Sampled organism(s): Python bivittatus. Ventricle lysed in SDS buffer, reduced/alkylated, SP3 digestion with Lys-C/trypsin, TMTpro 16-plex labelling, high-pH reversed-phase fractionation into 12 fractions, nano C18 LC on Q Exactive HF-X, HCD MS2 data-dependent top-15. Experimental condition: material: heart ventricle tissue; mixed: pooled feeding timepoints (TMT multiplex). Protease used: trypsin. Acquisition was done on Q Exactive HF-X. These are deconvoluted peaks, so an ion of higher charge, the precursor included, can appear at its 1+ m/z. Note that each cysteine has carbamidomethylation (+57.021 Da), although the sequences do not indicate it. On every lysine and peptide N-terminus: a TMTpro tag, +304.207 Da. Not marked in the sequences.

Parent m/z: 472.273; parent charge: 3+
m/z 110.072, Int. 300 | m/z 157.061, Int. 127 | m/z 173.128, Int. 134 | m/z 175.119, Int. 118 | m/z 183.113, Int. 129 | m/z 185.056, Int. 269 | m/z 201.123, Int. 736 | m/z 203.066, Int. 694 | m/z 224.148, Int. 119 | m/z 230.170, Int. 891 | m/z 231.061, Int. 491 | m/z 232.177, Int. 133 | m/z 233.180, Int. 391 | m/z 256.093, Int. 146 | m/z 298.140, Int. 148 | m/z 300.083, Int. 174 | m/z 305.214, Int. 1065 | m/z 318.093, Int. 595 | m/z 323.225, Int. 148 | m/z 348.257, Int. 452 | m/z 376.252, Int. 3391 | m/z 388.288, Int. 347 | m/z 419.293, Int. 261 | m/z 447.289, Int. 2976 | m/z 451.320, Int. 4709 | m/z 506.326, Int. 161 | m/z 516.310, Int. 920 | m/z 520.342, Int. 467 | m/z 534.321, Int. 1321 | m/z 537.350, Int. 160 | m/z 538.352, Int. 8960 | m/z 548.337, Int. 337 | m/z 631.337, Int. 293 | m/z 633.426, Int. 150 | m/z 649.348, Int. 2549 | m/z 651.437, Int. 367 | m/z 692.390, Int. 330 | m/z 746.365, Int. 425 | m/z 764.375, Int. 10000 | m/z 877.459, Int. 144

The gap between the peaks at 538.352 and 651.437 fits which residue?
Gap 113.085: leucine or isoleucine (L/I), residue mass 113.084.

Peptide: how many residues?
Residues: 8.

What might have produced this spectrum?
#1 AASDDLSK	0.99

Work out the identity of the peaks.
451.320 [y1] | 538.352 [y2] | 651.437 [y3] | 376.252 [b1] | 447.289 [b2] | 534.321 [b3] | 649.348 [b4] | 764.375 [b5] | 877.459 [b6] | 520.342 [y2-H2O] | 633.426 [y3-H2O] | 516.310 [b3-H2O] | 631.337 [b4-H2O] | 746.365 [b5-H2O] | 348.257 [a1] | 419.293 [a2] | 506.326 [a3] | 173.128 [int. LS-CO] | 183.113 [int. LS-H2O] | 185.056 [int. SD-H2O] | 201.123 [int. LS] | 203.066 [int. SD] | 231.061 [int. DD] | 300.083 [int. SDD-H2O] | 318.093 [int. SDD] | 305.214 [cleaved tag]

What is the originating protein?
Vinculin (VCL, A0A9F2N7E9), residues 785 to 792.

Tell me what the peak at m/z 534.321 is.
That's b3 at m/z 534.321, in other words the first 3 residues (AAS), charge 1+.